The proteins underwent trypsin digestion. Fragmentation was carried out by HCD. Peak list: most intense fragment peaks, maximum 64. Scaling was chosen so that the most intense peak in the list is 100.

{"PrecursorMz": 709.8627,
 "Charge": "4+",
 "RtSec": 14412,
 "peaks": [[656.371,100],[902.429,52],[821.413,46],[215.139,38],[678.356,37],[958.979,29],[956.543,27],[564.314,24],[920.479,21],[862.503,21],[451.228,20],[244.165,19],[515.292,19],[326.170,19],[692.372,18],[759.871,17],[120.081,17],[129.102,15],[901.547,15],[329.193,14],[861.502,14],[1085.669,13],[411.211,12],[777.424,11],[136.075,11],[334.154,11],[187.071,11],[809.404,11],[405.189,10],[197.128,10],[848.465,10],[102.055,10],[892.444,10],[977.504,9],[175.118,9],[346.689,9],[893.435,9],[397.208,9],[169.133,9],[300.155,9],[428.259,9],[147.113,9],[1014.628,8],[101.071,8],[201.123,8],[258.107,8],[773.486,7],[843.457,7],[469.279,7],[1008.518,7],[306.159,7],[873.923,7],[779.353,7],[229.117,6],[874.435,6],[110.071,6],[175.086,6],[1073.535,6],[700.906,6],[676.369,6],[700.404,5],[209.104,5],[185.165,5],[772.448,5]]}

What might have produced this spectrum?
{"HAEILQEVLGEVMEENKDRFPGAPK": "99%"}

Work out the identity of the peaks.
147.113	y1
244.165	y2
469.279	y5
772.448	y7
759.871	y13^2+
809.404	y14^2+
873.923	y15^2+
902.429	y16^2+
958.979	y17^2+
1008.518	y18^2+
209.104	b2
451.228	b4
564.314	b5
692.372	b6
346.689	b6^2+
821.413	b7
411.211	b7^2+
920.479	b8
129.102	y1-18
893.435	y16-18^2+
300.155	int. LGE
101.071	Imm-Q
102.055	Imm-E
110.071	Imm-H
120.081	Imm-F

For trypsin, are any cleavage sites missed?
2 (after K17 and R19).

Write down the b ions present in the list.
b2, b4, b5, b6, b7 and b8.

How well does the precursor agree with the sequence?
The calculated m/z is 709.8629, so the error is -0.3 ppm.